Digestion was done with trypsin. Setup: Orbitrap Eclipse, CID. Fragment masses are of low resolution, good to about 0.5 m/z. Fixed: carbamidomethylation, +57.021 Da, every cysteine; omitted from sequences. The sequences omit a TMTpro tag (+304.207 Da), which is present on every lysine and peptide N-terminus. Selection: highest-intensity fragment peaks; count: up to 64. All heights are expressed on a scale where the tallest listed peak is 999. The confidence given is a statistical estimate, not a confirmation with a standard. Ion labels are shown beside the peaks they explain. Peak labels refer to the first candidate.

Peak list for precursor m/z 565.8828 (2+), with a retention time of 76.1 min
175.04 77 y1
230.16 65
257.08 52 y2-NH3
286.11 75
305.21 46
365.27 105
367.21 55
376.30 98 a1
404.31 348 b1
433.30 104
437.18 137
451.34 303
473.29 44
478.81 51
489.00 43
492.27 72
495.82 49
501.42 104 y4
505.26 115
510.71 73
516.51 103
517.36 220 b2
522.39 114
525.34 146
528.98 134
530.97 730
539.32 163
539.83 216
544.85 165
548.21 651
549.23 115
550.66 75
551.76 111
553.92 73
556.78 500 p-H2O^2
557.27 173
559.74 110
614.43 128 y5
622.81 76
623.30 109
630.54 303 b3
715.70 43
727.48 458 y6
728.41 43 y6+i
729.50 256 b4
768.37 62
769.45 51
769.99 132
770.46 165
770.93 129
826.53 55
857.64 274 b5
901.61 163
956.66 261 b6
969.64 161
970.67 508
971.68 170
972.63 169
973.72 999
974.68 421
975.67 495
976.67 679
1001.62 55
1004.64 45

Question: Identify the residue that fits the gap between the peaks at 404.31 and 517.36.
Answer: Gap of 113.05 observed, consistent with residue mass 113.08 for leucine or isoleucine (L/I).

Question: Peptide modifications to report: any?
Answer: Nope.

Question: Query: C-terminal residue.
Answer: Arginine, i.e. R.

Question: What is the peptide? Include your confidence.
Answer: VLLVQVR (99%)

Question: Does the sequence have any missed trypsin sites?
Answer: No site was missed.